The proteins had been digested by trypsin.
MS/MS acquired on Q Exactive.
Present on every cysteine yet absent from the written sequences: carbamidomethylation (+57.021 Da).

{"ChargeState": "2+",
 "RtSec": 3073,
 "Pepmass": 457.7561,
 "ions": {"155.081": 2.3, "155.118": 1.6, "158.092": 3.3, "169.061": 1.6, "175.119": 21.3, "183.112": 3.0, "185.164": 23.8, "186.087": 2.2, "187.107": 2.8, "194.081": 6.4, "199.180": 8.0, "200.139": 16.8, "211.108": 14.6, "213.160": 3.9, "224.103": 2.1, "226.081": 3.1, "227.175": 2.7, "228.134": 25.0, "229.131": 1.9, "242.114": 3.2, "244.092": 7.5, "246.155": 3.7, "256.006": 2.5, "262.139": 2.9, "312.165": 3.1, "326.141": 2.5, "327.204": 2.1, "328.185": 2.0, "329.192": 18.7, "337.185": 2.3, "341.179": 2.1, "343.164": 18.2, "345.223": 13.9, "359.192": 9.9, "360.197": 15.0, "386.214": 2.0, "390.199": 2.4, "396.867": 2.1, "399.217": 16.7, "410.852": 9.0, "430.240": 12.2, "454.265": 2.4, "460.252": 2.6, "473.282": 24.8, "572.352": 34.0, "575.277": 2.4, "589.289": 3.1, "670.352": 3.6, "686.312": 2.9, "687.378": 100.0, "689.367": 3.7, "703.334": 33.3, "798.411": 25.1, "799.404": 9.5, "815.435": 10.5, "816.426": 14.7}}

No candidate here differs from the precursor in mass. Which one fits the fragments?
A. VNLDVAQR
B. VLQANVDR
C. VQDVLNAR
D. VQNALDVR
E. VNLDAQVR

C.

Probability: 99%
Peak labels:
y6 687.38
y5 572.35
y7-NH3 798.41
b2 228.13
y4 473.28
y1 175.12
b3 343.16
a2 200.14
y7-H2O++ 399.22
y3 360.20
b2-NH3 211.11
y7 815.44
QD internal 244.09
y2 246.16
y6-NH3 670.35
y1-NH3 158.09
NA internal 186.09
DVL internal 328.19
y2-NH3 229.13
Apparently also in the isolation window: VLNEDGLR, 2+, precursor 458.25. Ions: b2 213.16, b3 327.20, y3 345.22, y4 460.25, y5 589.29, y6 703.33